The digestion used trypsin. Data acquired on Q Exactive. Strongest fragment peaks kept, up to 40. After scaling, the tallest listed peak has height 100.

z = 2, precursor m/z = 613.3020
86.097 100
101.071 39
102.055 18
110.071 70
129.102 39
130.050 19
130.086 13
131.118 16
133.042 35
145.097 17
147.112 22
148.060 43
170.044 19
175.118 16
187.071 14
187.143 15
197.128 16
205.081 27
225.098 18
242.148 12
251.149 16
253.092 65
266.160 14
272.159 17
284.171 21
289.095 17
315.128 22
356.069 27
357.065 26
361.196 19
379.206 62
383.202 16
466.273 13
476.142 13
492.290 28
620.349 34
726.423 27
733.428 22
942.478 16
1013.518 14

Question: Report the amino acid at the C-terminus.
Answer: Glutamate [E].

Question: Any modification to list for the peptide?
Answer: Yes. What should be reported: carbamidomethylation on C7.

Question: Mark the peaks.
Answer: 148.060 (y(1) +E), 205.081 (y(2) +G), 242.148 (b(2) +LQ), 379.206 (b(3) +H), 492.290 (b(4) +I), 620.349 (b(5) +Q), 733.428 (b(6) +L), 130.050 (y(1)-H2O), 187.071 (y(2)-H2O), 315.128 (y(3)-H2O), 476.142 (y(4)-NH3), 361.196 (b(3)-H2O), 251.149 (int HI), 289.095 (int C[+57.0215]Q), 86.097 (imm L/I), 101.071 (imm Q), 102.055 (imm E), 110.071 (imm H), 133.042 (imm C(cam))

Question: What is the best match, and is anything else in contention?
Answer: LQHIQLC[+57.0215]QGE, probability 0.99

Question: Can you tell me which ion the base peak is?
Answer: That's imm L/I at m/z 86.097, in other words the immonium ion of leucine or isoleucine.

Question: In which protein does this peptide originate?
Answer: Uncharacterized protein (NITMOv2_1154, A0A0K2G9G9), residues 355 to 364.